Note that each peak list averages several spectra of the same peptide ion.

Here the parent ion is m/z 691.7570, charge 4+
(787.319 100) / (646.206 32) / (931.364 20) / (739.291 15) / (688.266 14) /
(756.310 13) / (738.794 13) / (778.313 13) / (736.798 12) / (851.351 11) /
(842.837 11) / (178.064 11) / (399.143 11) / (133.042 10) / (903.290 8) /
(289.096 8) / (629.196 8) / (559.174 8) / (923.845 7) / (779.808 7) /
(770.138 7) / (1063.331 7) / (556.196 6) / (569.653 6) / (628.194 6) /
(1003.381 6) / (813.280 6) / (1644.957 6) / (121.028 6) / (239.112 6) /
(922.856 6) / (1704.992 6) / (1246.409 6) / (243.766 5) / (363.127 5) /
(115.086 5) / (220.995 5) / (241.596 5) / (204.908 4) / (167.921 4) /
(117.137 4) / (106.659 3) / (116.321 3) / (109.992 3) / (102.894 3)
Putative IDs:
1. THC(cam)C(cam)SPC(cam)C(cam)QPTC(cam)C(cam)RTTC(cam)C(cam)RTT (0.90)
Chemical formula: C100H166N38O38S8 | Calculated monoisotopic mass: 2762.9991 Da | Explained intensity: 64% | Bond coverage: 9 of 20
Fragment annotation: imm(C(cam)) = 133.04; b2 = 239.11; internal C(cam)Q = 289.10; b6-18^2 = 363.13; b3 = 399.14; b4 = 559.17; b5-18 = 628.19; b5 = 646.21; y10^2 = 688.27; y11^2 = 738.79; y11^2+i = 739.29; y12-18^2 = 778.31; y12^2 = 787.32; y13-17^2 = 842.84; y13^2 = 851.35; b7 = 903.29; y14-17^2 = 922.86; y14^2 = 931.36

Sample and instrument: The sample derives from Homo sapiens. Precursor fragmentation: HCD.